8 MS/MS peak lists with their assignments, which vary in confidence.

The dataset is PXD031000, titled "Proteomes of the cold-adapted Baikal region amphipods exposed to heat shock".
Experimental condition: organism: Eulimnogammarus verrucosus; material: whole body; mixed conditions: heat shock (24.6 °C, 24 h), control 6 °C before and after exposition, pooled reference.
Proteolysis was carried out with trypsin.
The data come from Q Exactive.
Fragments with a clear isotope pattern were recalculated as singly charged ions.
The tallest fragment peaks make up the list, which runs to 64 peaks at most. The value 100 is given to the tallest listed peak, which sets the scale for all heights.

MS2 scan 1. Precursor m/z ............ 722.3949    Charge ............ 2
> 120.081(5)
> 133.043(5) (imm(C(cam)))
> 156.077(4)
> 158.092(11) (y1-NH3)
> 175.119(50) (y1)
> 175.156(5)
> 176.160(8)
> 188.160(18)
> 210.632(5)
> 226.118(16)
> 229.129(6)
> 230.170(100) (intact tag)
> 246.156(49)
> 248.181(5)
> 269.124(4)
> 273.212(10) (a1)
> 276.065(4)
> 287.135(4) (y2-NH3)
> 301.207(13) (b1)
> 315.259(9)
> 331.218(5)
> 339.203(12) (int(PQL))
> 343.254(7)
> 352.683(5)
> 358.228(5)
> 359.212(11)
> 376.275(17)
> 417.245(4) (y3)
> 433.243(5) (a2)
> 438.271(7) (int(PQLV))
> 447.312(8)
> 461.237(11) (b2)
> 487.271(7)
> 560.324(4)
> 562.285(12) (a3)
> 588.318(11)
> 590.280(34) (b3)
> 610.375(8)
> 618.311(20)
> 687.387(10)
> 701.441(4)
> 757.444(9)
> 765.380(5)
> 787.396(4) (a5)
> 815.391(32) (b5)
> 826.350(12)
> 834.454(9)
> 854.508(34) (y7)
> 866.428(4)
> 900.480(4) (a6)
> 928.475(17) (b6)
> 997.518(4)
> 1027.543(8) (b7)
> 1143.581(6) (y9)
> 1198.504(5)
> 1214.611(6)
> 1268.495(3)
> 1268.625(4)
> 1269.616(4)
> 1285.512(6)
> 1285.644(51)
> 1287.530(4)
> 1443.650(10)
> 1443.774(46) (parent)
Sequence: [TMT6plex]-AC[Carbamidomethyl]EPQLVLER
Assignment confidence: 99%
Next best: -
PTMs: a TMT 6/10/11-plex tag on the N-terminus and carbamidomethylation on C2
Precursor neutral mass: 1442.775 Da

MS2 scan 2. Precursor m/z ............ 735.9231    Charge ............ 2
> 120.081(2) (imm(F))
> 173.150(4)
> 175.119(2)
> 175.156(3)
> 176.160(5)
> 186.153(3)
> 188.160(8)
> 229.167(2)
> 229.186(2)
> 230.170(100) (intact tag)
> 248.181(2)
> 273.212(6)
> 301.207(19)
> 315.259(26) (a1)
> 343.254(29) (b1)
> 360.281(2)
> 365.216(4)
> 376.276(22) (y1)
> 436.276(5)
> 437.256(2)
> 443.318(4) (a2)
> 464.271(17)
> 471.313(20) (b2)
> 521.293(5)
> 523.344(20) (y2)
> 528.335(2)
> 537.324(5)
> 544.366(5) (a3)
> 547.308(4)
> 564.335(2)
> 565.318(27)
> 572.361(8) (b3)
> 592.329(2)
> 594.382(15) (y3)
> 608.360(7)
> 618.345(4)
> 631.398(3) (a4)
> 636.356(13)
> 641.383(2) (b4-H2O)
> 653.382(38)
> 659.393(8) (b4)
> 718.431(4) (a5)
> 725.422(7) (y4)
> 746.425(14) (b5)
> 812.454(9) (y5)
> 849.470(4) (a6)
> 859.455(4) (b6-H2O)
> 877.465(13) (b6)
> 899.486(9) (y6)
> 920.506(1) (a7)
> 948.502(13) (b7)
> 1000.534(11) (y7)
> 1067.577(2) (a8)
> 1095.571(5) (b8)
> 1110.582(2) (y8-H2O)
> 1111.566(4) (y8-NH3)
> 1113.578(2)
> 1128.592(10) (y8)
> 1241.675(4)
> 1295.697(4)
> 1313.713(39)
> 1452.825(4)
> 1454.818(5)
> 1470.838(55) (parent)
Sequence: [TMT6plex]-IQTSSMAFK[TMT6plex]
Assignment confidence: 99%
Next best: -
PTMs: a TMT 6/10/11-plex tag on the N-terminus and a TMT 6/10/11-plex tag on K9
Precursor neutral mass: 1469.832 Da

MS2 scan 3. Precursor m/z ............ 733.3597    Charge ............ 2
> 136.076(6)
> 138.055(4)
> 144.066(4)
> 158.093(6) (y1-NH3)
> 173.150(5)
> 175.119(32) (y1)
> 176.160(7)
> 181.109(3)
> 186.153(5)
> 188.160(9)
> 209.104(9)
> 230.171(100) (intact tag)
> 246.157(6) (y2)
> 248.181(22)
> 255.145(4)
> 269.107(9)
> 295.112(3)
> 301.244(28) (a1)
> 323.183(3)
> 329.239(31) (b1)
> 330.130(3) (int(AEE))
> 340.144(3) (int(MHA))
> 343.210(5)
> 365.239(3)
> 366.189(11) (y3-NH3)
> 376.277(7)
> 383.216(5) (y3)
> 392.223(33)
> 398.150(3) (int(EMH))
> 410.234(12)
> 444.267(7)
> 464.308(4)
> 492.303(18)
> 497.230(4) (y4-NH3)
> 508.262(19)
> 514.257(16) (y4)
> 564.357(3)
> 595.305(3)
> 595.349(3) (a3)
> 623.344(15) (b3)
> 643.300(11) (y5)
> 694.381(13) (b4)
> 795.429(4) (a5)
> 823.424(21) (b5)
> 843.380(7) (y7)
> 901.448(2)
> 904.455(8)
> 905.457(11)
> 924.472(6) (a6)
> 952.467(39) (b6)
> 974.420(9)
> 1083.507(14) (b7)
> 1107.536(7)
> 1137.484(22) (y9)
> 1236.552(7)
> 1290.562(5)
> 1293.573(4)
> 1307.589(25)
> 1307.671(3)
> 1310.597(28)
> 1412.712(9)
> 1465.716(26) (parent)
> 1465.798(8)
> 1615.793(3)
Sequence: [TMT6plex]-VFM[Oxidation]AEEMHAR
Assignment confidence: 99%
Next best: -
PTMs: a TMT 6/10/11-plex tag on the N-terminus and oxidation on M3
Precursor neutral mass: 1464.705 Da

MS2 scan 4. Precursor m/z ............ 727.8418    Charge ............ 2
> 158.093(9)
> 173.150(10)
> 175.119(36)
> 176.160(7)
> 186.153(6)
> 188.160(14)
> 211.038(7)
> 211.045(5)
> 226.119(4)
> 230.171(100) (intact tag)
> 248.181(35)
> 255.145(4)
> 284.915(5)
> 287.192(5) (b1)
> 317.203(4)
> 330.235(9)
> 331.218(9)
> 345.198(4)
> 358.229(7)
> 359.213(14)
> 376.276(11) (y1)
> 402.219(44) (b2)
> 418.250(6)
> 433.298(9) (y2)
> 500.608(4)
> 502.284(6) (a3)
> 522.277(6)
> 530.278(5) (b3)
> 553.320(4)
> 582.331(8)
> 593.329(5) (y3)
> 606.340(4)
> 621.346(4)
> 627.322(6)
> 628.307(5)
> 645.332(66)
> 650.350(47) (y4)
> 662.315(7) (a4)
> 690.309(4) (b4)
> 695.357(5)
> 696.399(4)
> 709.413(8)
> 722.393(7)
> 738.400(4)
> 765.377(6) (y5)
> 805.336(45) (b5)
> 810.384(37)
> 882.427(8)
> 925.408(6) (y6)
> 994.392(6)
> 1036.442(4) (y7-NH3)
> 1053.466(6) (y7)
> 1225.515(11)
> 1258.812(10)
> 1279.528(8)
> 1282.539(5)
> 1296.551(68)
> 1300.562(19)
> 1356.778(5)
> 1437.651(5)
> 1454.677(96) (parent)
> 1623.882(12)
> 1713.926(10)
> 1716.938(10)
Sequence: [TMT6plex]-GDQC[Carbamidomethyl]DGC[Carbamidomethyl]GK[TMT6plex]
Assignment confidence: 99%
Next best: -
PTMs: a TMT 6/10/11-plex tag on the N-terminus, carbamidomethylation on C4, carbamidomethylation on C7 and a TMT 6/10/11-plex tag on K9
Precursor neutral mass: 1453.669 Da

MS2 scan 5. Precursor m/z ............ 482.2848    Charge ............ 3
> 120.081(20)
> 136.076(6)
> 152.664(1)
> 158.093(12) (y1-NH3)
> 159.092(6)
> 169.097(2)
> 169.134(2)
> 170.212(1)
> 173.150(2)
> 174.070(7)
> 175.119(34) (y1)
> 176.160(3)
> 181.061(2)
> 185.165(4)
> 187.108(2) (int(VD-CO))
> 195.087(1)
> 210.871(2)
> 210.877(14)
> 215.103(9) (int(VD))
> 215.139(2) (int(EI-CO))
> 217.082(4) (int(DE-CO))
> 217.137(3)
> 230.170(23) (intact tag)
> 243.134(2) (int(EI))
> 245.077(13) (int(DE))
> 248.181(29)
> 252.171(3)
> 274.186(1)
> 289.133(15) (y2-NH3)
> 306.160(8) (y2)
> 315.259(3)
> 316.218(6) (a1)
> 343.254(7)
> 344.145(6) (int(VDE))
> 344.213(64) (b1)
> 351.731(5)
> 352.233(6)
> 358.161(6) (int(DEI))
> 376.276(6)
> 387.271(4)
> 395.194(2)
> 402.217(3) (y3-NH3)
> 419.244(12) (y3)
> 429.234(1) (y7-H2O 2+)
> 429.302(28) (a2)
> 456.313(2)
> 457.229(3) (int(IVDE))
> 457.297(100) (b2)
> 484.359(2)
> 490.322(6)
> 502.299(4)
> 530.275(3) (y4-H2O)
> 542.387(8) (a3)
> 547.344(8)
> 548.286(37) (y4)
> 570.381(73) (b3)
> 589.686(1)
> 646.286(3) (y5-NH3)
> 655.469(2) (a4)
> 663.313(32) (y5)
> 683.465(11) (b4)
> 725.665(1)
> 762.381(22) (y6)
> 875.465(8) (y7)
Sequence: [TMT6plex]-NLLIVDEIMR
Assignment confidence: 50%
Next best: [TMT6plex]-NILLVDEIMR (prob. 50%)
Precursor neutral mass: 1443.833 Da

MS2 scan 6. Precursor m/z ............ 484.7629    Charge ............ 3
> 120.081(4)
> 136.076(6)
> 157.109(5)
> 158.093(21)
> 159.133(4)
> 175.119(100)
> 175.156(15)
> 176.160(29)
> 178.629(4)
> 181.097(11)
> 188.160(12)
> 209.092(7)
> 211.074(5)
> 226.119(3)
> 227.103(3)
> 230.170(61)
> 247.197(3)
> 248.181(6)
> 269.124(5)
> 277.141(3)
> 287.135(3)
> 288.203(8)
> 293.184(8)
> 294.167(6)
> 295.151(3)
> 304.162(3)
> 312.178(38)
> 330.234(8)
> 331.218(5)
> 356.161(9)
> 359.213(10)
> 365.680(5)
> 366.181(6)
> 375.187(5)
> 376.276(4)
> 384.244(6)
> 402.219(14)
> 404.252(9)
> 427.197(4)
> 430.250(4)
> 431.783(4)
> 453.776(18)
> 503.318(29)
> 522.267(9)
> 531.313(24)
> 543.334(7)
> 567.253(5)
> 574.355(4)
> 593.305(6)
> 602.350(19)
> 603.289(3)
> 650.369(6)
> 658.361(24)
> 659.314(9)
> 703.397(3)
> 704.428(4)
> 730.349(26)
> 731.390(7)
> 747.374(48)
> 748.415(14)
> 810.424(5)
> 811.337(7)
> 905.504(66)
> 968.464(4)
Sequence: no confident match
Precursor neutral mass: 1451.267 Da

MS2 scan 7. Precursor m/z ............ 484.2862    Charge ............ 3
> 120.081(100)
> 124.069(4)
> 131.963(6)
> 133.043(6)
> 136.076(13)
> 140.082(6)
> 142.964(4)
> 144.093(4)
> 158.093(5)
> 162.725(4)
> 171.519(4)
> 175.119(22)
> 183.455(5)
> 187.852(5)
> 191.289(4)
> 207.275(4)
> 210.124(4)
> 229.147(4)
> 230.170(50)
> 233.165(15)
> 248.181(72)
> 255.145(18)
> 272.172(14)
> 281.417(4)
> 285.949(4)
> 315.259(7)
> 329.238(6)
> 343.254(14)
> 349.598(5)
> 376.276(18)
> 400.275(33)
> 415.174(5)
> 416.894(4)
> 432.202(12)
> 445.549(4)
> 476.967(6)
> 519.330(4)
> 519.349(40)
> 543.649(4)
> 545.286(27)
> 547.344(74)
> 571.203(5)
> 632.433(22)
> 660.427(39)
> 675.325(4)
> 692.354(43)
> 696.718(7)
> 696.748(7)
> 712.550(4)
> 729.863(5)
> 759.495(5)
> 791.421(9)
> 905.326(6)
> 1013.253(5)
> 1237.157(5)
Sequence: no peptide assigned
Precursor neutral mass: 1449.837 Da

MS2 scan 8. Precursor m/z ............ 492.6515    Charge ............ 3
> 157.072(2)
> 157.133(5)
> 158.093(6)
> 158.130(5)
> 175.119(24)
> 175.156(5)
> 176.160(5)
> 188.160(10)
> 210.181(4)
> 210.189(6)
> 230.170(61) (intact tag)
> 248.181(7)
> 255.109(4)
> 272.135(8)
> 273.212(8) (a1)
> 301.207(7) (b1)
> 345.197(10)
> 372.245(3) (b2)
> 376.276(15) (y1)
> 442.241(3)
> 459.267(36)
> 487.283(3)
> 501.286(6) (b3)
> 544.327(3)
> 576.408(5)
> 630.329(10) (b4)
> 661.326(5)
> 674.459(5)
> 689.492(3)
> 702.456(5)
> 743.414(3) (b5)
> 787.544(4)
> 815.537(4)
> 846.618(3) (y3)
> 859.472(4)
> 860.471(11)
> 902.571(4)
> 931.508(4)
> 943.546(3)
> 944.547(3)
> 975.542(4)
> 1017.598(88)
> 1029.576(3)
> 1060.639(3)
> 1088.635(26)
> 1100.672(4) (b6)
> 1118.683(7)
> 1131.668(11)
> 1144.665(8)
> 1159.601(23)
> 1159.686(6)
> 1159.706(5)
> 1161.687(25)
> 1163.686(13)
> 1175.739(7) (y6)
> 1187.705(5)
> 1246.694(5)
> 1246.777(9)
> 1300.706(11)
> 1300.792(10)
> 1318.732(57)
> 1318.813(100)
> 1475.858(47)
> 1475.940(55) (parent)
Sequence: [TMT6plex]-AAEELK[TMT6plex]K[TMT6plex]
Assignment confidence: 90%
Next best: -
PTMs: a TMT 6/10/11-plex tag on the N-terminus, a TMT 6/10/11-plex tag on K6 and a TMT 6/10/11-plex tag on K7
Precursor neutral mass: 1474.933 Da